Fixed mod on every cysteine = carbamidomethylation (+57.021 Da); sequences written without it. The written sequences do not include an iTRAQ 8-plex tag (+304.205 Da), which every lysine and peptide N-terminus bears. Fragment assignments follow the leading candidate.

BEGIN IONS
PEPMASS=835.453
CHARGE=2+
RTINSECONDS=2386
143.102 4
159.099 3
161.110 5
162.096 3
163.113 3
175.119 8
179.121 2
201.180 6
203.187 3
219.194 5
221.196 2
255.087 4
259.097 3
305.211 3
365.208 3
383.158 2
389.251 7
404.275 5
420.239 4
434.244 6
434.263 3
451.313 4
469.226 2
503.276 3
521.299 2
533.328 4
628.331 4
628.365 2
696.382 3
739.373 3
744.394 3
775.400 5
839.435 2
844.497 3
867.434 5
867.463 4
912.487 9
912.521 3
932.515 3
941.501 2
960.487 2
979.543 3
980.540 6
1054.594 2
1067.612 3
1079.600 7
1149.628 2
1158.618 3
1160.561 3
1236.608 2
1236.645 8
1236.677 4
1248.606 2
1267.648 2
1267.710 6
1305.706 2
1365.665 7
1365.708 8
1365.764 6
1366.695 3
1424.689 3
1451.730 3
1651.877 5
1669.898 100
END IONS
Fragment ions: p at 1669.90; y1 at 175.12; y11 at 1236.65; b10-NH3 at 1365.67; y3 at 389.25; b2-H2O at 503.28; b1 at 434.26; y7 at 844.50; cleaved tag at 305.21; y10 at 1149.63
Shortlist: {"ESAFSVIQDTLR": "90%"}
Mods: only the fixed ones
Formula: C66[13C]7H120N19[15N]O24
Calculated mass: 1668.8990 Da
Explained intensity: 42%
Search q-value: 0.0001
From protein: NAB domain-containing protein (Ahy_A03g012801, A0A445DUA0)
Position in protein: 786-797
Protein's organism: Arachis hypogaea
Measured neutral mass: 1668.891 Da

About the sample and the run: organism=Arachis hypogaea. Sample details: run type: fraction series; material: shell; extract: high-pH reversed-phase peptide fraction; itraq channels: mixed treatment conditions. The protein sample was treated with trypsin for digestion. Source instrument: TripleTOF 5600.